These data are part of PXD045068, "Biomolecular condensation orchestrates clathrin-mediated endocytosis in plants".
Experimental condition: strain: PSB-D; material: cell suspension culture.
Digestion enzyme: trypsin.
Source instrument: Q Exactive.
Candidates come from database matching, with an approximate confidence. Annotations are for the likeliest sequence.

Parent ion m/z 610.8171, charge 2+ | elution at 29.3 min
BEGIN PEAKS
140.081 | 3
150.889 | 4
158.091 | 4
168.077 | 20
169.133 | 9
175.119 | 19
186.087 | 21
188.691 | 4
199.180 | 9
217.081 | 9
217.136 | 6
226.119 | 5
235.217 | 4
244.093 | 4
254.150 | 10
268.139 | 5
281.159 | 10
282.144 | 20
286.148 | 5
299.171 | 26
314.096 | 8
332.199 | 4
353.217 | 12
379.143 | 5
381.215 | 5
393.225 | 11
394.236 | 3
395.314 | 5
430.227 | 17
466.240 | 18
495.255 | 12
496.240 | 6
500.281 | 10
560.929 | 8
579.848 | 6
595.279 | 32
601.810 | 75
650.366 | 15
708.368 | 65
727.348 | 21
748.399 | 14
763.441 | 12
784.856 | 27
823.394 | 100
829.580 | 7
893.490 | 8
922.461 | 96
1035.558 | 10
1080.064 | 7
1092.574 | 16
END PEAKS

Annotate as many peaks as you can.
- 175.12: y1
- 466.24: y3
- 595.28: y4
- 708.37: y5
- 823.39: y6
- 922.46: y7
- 1092.57: y9
- 186.09: b2
- 299.17: b3
- 286.15: y2-NH3
- 168.08: b2-H2O
- 281.16: b3-H2O
- 282.14: b3-NH3
- 381.22: b4-NH3
- 495.26: b5-H2O
- 496.24: b5-NH3
- 158.09: a2
- 601.81: prec-H2O^2

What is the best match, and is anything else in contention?
QGIVDIEYQR
Confidence: very strong

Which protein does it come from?
Expansin-like A1 (EXLA1, Q9LZT4), residues 130 to 139; it is shared, with other genes numbering 2.